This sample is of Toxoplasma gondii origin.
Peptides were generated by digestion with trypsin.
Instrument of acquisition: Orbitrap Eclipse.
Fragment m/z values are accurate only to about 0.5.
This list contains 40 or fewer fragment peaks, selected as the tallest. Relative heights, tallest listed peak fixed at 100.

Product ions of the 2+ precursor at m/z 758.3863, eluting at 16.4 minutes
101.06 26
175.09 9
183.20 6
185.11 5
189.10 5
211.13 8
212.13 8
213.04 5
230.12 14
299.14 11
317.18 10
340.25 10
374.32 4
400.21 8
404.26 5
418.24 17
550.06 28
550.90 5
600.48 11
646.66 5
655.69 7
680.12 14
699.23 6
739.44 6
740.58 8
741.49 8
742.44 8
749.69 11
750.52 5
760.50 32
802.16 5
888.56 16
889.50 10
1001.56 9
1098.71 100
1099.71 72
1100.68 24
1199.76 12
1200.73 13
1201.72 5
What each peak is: y1 = 175.09, b2 = 189.10, b3-H2O = 299.14, b3 = 317.18, b4-H2O = 400.21, y3 = 404.26, b4 = 418.24, y9^2 = 550.06, y10^2 = 600.48, b7-H2O = 739.44, b7-NH3 = 740.58, y6-NH3 = 742.44, parent-H2O^2 = 749.69, y7 = 888.56, y7 M+1 = 889.50, y8 = 1001.56, y9 = 1098.71, y9 M+1 = 1099.71, y10 = 1199.76
Proposed peptide: TSQTPLEPEETKR (confidence 99%)
Modifications: none
Molecular formula: C63H106N18O25
Calculated monoisotopic mass: 1514.7577 Da
Precursor error: +0.3 ppm
Matched intensity: 63%
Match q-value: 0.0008
Protein match: Uncharacterized protein (TGME49_263200, S8GMF3)
Residues: 779-791
Taxon: Toxoplasma gondii
Neutral mass: 1514.758 Da